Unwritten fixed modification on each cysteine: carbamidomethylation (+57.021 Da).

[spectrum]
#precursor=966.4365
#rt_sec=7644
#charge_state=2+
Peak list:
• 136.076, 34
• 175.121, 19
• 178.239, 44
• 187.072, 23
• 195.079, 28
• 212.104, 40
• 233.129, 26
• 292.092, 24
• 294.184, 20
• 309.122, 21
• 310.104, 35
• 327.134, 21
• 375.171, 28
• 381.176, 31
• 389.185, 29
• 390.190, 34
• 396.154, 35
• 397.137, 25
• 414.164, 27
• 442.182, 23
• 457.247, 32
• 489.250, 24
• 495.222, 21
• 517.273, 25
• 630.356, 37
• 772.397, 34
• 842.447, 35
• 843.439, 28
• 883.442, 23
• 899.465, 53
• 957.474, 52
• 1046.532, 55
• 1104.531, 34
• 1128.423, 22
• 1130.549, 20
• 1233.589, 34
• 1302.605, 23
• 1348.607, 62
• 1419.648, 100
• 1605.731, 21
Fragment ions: 136.08 = imm(Y); 187.07 = internal AD; 195.08 = b2-17; 212.10 = b2; 294.18 = y2; 309.12 = b3-18; 310.10 = b3-17; 327.13 = b3; 396.15 = b4-18; 397.14 = b4-17; 414.16 = b4; 457.25 = y3; 495.22 = b5-18; 772.40 = y6; 957.47 = y8; 1104.53 = y9; 1233.59 = y10; 1348.61 = y11; 1419.65 = y12; 1605.73 = y14
Interpretation: NPDSVADEFGQSDLYFK
Assignment confidence: almost certain
Lower-ranked matches: none in contention
Modifications: none | Theoretical neutral mass: 1930.8585 Da | Precursor mass error: -0.0 ppm | Matched intensity: 54% | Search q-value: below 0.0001 | Species: Caenorhabditis elegans | Neutral mass: 1930.858 Da | Order not fixed by the main ion series: N1-P2, G10-Q11, S12-L14, F16-K17

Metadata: The biological material was derived from Caenorhabditis elegans. Sample conditions: material: whole body; genotype: wild type; treatment: Pseudomonas lurida MYb11; time: 12 h post L4 (young adult); medium: peptone-free medium plates. Proteolysis was carried out with trypsin. Instrument used: Orbitrap Fusion Lumos. Fragmentation used: HCD.